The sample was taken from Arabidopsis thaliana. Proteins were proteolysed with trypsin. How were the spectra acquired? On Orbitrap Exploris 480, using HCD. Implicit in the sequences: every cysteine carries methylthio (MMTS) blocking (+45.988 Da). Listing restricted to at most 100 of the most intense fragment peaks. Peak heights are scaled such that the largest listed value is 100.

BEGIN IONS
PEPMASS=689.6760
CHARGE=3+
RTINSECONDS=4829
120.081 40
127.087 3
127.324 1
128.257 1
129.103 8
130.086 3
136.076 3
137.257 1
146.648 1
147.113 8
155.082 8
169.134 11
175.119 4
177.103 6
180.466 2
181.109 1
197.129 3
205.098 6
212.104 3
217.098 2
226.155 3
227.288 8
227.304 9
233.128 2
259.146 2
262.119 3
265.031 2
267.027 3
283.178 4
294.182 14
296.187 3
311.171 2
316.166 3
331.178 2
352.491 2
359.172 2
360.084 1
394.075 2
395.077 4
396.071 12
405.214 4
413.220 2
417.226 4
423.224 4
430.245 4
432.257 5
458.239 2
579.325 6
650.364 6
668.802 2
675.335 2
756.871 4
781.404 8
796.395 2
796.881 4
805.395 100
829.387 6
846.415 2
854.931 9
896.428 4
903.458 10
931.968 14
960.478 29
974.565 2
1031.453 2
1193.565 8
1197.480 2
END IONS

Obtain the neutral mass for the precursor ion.
Using (m/z − 1.00728) × 3, the mass is 2066.006 Da.

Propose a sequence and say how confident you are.
FGGPVPYRPAEDMAFSVAR (confidence 99%)

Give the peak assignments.
120.081 (imm(F)), 127.087 (internal-GP-CO), 136.076 (imm(Y)), 155.082 (internal-GP), 169.134 (internal-PV-CO), 175.119 (y1), 177.103 (a2), 197.129 (internal-PV), 205.098 (b2), 212.104 (internal-GGP), 262.119 (b3), 294.182 (internal-PVP), 311.171 (internal-GGPV), 331.178 (a4), 359.172 (b4), 405.214 (internal-AFSV), 417.226 (internal-PYR), 430.245 (a5), 432.257 (y4), 458.239 (b5), 579.325 (y5), 650.364 (y6), 675.335 (y12++), 756.871 (y13++), 781.404 (y7), 796.395 (y14-H2O++), 796.881 (y14-NH3++), 805.395 (y14++), 846.415 (y15-NH3++), 854.931 (y15++), 896.428 (y8), 903.458 (y16++), 931.968 (y17++), 960.478 (y18++), 1193.565 (y11)

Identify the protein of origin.
Beta-galactosidase 1 (BGAL1, Q9SCW1), residues 268 to 286; it is shared, with other genes numbering 4.

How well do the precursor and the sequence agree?
Calculated m/z 689.6754 implies an error of +0.9 ppm.

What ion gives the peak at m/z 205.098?
The ion at m/z 205.098 is b2, corresponding to the first 2 residues (FG), charge 1+.

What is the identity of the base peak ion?
Identity of m/z 805.395: y14++ - the last 14 residues (PYRPAEDMAFSVAR), charge 2+.